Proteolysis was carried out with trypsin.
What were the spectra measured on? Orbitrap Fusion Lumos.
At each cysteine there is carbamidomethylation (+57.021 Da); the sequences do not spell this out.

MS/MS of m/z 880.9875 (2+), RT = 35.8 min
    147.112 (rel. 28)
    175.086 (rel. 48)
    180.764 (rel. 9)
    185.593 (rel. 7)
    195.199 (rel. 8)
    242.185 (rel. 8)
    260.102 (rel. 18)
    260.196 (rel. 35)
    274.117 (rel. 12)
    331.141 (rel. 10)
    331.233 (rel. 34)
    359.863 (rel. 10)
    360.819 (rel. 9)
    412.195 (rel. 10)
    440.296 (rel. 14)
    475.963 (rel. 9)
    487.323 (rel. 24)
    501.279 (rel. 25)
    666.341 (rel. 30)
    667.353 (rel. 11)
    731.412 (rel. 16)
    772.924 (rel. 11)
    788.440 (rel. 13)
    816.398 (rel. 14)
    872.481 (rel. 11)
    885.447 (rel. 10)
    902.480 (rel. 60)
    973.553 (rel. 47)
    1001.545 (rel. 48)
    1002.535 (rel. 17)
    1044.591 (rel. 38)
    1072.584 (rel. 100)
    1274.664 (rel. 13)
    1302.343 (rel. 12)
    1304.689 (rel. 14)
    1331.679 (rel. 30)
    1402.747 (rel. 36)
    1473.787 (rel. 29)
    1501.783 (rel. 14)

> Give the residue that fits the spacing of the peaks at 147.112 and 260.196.
Difference 113.084, in line with leucine or isoleucine (L/I) (residue mass 113.084).

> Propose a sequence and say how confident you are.
#1 RVAISGFGNVAW(+15.99)GVALK: 0.90

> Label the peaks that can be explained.
y1 = 147.112, y2-H2O = 242.185, internal W(+15.99)G = 260.102, y2 = 260.196, internal AW(+15.99) = 274.117, internal AW(+15.99)G = 331.141, y3 = 331.233, b4 = 440.296, y5 = 487.323, b10²⁺ = 501.279, b13²⁺ = 666.341, b7 = 731.412, b8 = 788.440, prec-NH3²⁺ = 872.481, b9-NH3 = 885.447, b9 = 902.480, y9 = 973.553, b10 = 1001.545, a11 = 1044.591, b11 = 1072.584, b12 = 1274.664, b13 = 1331.679, a15 = 1473.787, b15 = 1501.783

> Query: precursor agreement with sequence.
The error is -7.3 ppm relative to the theoretical m/z of 880.9939.

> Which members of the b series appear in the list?
b4, b7, b8, b9, b10, b11, b12, b13 and b15.

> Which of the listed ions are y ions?
y1, y2, y3, y5 and y9.

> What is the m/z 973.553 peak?
The annotation at m/z 973.553 is y9, which stands for the last 9 residues (NVAWGVALK), charge 1+.